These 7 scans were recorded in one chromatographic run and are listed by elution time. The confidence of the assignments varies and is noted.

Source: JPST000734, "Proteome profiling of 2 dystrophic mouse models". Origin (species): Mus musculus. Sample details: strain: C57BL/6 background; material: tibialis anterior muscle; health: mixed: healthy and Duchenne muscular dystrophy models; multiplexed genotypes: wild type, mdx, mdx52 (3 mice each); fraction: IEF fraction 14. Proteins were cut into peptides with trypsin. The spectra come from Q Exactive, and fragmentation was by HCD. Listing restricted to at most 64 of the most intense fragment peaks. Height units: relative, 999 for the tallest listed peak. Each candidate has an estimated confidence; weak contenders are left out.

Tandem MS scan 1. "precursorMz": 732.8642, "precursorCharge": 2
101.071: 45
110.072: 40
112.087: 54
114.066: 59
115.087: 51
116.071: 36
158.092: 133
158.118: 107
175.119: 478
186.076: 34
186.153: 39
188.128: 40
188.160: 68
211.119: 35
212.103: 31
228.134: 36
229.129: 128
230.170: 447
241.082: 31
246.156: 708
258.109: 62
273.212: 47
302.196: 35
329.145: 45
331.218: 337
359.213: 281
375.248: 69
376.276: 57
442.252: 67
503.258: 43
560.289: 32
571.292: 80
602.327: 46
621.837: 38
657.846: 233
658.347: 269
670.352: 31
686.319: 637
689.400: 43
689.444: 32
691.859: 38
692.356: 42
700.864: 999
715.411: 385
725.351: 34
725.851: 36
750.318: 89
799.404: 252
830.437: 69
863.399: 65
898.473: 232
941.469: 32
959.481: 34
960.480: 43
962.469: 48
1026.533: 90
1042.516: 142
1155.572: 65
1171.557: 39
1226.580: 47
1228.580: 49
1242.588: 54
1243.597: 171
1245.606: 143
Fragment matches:
175.119 y(1) +R
246.156 y(2) +A
503.258 y(4) +QE
602.327 y(5) +V
715.411 y(6) +I
830.437 y(7) +D
959.481 y(8) +E
359.213 b(1) +(tmt)-E
750.318 b(4) +M(ox)ED
863.399 b(5) +I
962.469 b(6) +V
158.092 y(1)-NH3
229.129 y(2)-NH3
941.469 y(8)-H2O
1042.516 y(9)-CH4SO
442.252 b(2)-CH4SO
571.292 b(3)-CH4SO
686.319 b(4)-CH4SO
799.404 b(5)-CH4SO
898.473 b(6)-CH4SO
1026.533 b(7)-CH4SO
1155.572 b(8)-CH4SO
331.218 a(1)
700.864 prec-CH4SO^2
329.145 internal-QEA
101.071 Q immonium
112.087 R-NH3 immonium
230.170 cleaved tag
Peptide: (tmt)-EM(ox)EDIVQEAR
Probability correct: 0.99

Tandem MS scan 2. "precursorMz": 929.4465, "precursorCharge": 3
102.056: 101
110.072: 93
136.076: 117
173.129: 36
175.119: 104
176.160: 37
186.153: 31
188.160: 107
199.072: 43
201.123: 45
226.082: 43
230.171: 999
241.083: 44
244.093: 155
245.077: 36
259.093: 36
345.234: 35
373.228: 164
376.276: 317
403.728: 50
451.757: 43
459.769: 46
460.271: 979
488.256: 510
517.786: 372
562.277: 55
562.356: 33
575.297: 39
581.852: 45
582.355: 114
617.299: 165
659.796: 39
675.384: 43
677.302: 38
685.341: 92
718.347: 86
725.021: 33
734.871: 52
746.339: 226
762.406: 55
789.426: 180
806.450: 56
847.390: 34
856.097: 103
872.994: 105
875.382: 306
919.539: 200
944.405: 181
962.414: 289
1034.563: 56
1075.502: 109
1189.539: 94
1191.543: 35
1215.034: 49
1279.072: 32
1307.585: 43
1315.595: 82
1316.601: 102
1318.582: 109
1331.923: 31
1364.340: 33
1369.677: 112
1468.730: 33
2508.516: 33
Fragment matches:
376.276 y(1) +K(tmt)
806.450 y(5)
403.728 y(5)^2
919.539 y(6) +I
460.271 y(6)^2
1034.563 y(7) +D
517.786 y(7)^2
575.297 y(8)^2 +D
1369.677 y(10) +GY
685.341 y(10)^2
1468.730 y(11) +V
734.871 y(11)^2
373.228 b(1) +(tmt)-E(me)
488.256 b(2) +D
617.299 b(3) +E
746.339 b(4) +E
875.382 b(5) +E
962.414 b(6) +S
1075.502 b(7) +L
1189.539 b(8) +N
1318.582 b(9) +E
675.384 y(3)-NH3
789.426 y(5)-NH3
451.757 y(6)-NH3^2
944.405 b(6)-H2O
345.234 a(1)
718.347 a(4)
847.390 a(5)
173.129 internal-SL-CO
201.123 internal-SL
226.082 internal-NE-H2O
241.083 internal-EE-H2O
244.093 internal-NE
245.077 internal-DE
259.093 internal-EE
102.056 E immonium
136.076 Y immonium
230.171 cleaved tag
Peptide: (tmt)-E(me)DEEESLNEVGYDDIGGC(cam)RK(tmt)
Probability correct: 0.90

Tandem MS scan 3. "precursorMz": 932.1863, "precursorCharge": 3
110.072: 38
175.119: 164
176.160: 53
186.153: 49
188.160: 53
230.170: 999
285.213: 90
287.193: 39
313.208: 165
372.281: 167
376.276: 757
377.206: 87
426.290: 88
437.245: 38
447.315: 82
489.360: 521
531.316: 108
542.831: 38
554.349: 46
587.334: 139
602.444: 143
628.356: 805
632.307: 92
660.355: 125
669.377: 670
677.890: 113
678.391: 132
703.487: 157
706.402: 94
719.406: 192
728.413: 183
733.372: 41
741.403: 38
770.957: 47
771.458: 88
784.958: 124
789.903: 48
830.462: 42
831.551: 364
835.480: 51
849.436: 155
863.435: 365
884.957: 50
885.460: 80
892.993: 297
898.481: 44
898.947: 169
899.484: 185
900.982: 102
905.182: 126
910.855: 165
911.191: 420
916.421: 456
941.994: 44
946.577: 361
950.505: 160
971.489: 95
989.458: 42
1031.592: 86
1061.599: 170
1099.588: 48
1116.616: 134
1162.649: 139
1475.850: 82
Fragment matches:
376.276 y(1) +K(tmt)
489.360 y(2) +L
602.444 y(3) +I
703.487 y(4) +T
831.551 y(6) +GA
946.577 y(7) +D
1061.599 y(8) +N(deam)
1162.649 y(9) +T
1475.850 y(12) +VTI
1031.592 y(16)^2
377.206 b(1) +(tmt)-M(ox)
733.372 b(4) +IQD
660.355 b(8)^2
426.290 b(2)-CH4SO
554.349 b(3)-CH4SO
669.377 b(4)-CH4SO
910.855 prec-CH4SO^3
587.334 internal-DGK(tmt)G
230.170 cleaved tag
911.191 prec-CH4SO^3 iso1
Peptide: (tmt)-M(ox)IQDGK(tmt)GDVTITN(deam)DGATILK(tmt)
Probability correct: 0.99

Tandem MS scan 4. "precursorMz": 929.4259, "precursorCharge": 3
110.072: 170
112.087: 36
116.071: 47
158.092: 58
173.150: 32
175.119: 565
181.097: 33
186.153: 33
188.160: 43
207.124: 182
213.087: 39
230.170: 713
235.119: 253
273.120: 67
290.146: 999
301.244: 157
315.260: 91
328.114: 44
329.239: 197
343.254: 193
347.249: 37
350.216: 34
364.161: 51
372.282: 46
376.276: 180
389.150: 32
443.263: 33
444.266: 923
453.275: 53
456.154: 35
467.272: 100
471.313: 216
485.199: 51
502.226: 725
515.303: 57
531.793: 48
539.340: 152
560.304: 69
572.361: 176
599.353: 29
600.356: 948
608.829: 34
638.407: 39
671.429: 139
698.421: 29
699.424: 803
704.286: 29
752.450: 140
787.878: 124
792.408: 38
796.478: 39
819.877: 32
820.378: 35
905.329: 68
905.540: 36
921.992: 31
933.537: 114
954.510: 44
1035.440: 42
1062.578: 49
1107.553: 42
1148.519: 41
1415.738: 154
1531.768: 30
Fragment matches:
175.119 y(1) +R
290.146 y(2) +D
502.226 y(4) +PD
704.286 y(6) +SD
1035.440 y(8) +LW(diox)
1148.519 y(9) +L
343.254 b(1) +(tmt)-L
471.313 b(2) +Q
600.356 b(3) +E
699.424 b(4) +V
796.478 b(5) +P
933.537 b(6) +H
467.272 b(6)^2
1062.578 b(7) +E
531.793 b(7)^2
560.304 b(8)^2 +G
608.829 b(9)^2 +P
819.877 b(12)^2 +M(ox)C(cam)D
158.092 y(1)-NH3
273.120 y(2)-NH3
485.199 y(4)-NH3
905.329 y(7)-NH3
315.260 a(1)
572.361 a(3)
671.429 a(4)
905.540 a(6)
207.124 internal-PH-CO
213.087 internal-DP
235.119 internal-PH
328.114 internal-DPD
364.161 internal-PHE
389.150 internal-C(cam)DL
110.072 H immonium
112.087 R-NH3 immonium
230.170 cleaved tag
820.378 b(12)^2 iso1
Peptide: (tmt)-LQEVPHEGPM(ox)C(cam)DLLW(diox)SDPDDR
Probability correct: 0.90

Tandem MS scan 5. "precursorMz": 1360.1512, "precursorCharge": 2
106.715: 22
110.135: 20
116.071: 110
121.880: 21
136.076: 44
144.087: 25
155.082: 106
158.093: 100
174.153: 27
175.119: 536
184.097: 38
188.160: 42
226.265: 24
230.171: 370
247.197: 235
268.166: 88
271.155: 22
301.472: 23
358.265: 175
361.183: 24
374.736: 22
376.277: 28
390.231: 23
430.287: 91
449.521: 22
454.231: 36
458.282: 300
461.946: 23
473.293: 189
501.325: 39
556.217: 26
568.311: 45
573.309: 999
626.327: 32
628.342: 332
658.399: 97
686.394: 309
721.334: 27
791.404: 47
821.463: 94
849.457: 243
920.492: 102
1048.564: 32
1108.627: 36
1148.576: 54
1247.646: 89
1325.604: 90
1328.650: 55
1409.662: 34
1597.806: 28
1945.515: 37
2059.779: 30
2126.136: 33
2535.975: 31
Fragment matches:
175.119 y(1) +R
361.183 y(3) +AD
628.342 y(6) +PGI
791.404 y(7) +Y
1325.604 y(13)
458.282 b(1) +(tmt)-K(succ)
573.309 b(2) +D
686.394 b(3) +L
849.457 b(4) +Y
920.492 b(5) +A
1148.576 b(7) +NN
1247.646 b(8) +V
158.093 y(1)-NH3
430.287 a(1)
658.399 a(3)
821.463 a(4)
155.082 internal-PG
268.166 internal-PGI
454.231 internal-PGIAD
136.076 Y immonium
230.171 cleaved tag
Peptide: (tmt)-K(succ)DLYANNVM(ox)SGGTTMYPGIADR
Probability correct: 0.85
Runners-up: (tmt)-K(succ)DLYANNVMSGGTTM(ox)YPGIADR, probability 0.05
Localization is not certain.

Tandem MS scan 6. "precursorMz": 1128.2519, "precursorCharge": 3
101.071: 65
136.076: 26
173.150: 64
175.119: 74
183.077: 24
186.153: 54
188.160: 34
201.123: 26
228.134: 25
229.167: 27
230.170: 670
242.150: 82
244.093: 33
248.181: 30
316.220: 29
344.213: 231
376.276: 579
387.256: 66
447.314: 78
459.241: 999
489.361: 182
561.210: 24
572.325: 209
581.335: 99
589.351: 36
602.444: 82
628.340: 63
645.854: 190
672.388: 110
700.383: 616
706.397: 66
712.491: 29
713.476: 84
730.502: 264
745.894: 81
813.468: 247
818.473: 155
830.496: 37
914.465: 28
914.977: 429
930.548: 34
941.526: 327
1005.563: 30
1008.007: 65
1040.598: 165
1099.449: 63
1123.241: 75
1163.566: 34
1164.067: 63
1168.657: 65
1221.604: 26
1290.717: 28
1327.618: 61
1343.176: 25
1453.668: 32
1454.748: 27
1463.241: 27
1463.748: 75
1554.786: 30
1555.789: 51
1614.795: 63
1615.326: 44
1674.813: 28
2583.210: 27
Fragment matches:
376.276 y(1) +K(tmt)
489.361 y(2) +I
602.444 y(3) +L
730.502 y(4) +Q
1005.563 y(6) +C(cam)D
581.335 y(7)^2 +R
645.854 y(8)^2 +E
745.894 y(10)^2 +AE
914.977 y(14)^2
1008.007 y(16)^2 +AD
1221.604 y(20)^2
344.213 b(1) +(tmt)-N
459.241 b(2) +D
572.325 b(3) +L
700.383 b(4) +Q
813.468 b(5) +L
941.526 b(6) +Q
1040.598 b(7) +V
1168.657 b(8) +Q
1554.786 b(12)
712.491 y(4)-H2O
713.476 y(4)-NH3
1163.566 y(19)-NH3^2
316.220 a(1)
672.388 a(4)
228.134 internal-QV
242.150 internal-LQ
244.093 internal-DQ
561.210 internal-ERC(cam)D
101.071 Q immonium
230.170 cleaved tag
1164.067 y(19)-NH3^2 iso1
1555.789 b(12) iso1
Peptide: (tmt)-NDLQLQVQAEADGLAD(-h2o)AEERC(cam)DQLIK(tmt)
Probability correct: 0.80

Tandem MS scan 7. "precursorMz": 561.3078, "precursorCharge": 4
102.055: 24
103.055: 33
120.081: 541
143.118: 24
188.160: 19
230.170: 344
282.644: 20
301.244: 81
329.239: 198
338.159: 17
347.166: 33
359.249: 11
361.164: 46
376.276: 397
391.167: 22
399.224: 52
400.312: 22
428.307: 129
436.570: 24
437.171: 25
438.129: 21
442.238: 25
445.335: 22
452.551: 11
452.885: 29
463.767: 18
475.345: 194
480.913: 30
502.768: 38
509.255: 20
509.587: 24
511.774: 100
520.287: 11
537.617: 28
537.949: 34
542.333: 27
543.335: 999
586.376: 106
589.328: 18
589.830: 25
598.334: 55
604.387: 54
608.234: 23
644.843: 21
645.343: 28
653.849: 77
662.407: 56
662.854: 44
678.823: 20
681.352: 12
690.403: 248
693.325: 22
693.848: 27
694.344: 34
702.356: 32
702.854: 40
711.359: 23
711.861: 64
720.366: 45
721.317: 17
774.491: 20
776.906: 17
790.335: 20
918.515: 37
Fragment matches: no assignments
Peptide: unknown